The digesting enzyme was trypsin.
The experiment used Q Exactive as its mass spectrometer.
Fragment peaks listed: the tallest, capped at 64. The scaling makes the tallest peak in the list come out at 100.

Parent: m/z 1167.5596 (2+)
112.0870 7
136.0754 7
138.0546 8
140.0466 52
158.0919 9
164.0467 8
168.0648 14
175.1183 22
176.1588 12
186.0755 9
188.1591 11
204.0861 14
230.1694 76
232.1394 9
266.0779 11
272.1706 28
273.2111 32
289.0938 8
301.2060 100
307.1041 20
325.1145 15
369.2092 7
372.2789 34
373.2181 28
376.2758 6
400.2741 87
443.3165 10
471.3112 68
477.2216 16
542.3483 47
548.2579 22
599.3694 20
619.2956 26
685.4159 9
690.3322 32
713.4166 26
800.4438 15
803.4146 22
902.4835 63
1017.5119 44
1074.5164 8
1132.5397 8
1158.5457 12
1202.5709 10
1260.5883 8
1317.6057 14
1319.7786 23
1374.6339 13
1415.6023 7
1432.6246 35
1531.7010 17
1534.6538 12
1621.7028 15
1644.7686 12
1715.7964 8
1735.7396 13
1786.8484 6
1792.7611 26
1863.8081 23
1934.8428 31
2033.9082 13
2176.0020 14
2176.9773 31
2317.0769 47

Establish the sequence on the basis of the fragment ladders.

The precursor ion at m/z 1167.5596 carries charge 2+, so its neutral mass is 2333.105 Da.

y series | from C-terminus | start H2O + H+ (19.018):
y1 175.1183: +156.1005 = R
y2 232.1394: +57.0211 = G
y4 477.2216: +245.0822 = maybe M + N; order not shown
y5 548.2579: +71.0363 = A
y6 619.2956: +71.0377 = A
y7 690.3322: +71.0366 = A
y8 803.4146: +113.0824 = L/I
y9 902.4835: +99.0689 = V
y10 1017.5119: +115.0284 = D
y11 1132.5397: +115.0278 = D
y12 1260.5883: +128.0486 = Q
y13 1374.6339: +114.0456 = N
y14 1534.6538: +160.0199 = C(+57.02)
y15 1621.7028: +87.0490 = S
y16 1735.7396: +114.0368 = N
y17 1792.7611: +57.0215 = G
y18 1863.8081: +71.0470 = A
y19 1934.8428: +71.0347 = A
y20 2033.9082: +99.0654 = V
What is left from the last y ion to MH+: 300.20 = A with the terminal +229.16

Starting from a proton (1.007), the b series reads from the N-terminus:
b1 301.2060: +300.1987 = A with the terminal +229.16
b2 400.2741: +99.0681 = V
b3 471.3112: +71.0371 = A
b4 542.3483: +71.0371 = A
b5 599.3694: +57.0211 = G
b6 713.4166: +114.0472 = N
b7 800.4438: +87.0272 = S
b9 1074.5164: +274.0726 = maybe C(+57.02) + N; order not shown
b10 1202.5709: +128.0545 = Q
b11 1317.6057: +115.0348 = D
b12 1432.6246: +115.0189 = D
b13 1531.7010: +99.0764 = V
b14 1644.7686: +113.0676 = L/I
b16 1786.8484: +142.0798 = perhaps A + A

These singly charged ions give only part of the sequence: [+229.1629]-AVAAGNSC[+57.0215]NQDDVLAAA[245.0822 Da]GR. L = Leu or Ile.

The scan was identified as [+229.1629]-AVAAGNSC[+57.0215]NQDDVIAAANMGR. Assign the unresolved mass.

NM accounts for the 245.0822 gap (calc. 245.083).
The peptide's calculated mass is 2333.106 Da.

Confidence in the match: confident
Fragment assignments: 112.0870 is imm R-NH3 | 158.0919 is y1-NH3+ | 175.1183 is y1+ | 230.1694 is intact tag | 232.1394 is y2+ | 273.2111 is a1+ | 301.2060 is b1+ | 372.2789 is a2+ | 400.2741 is b2+ | 443.3165 is a3+ | 471.3112 is b3+ | 477.2216 is y4+ | 542.3483 is b4+ | 548.2579 is y5+ | 599.3694 is b5+ | 619.2956 is y6+ | 685.4159 is a6+ | 690.3322 is y7+ | 713.4166 is b6+ | 800.4438 is b7+ | 803.4146 is y8+ | 902.4835 is y9+ | 1017.5119 is y10+ | 1074.5164 is b9+ | 1132.5397 is y11+ | 1158.5457 is precursor-H2O++ | 1202.5709 is b10+ | 1260.5883 is y12+ | 1317.6057 is b11+ | 1374.6339 is y13+ | 1415.6023 is b12-NH3+ | 1432.6246 is b12+ | 1531.7010 is b13+ | 1534.6538 is y14+ | 1621.7028 is y15+ | 1644.7686 is b14+ | 1735.7396 is y16+ | 1786.8484 is b16+ | 1792.7611 is y17+ | 1863.8081 is y18+ | 1934.8428 is y19+ | 2033.9082 is y20+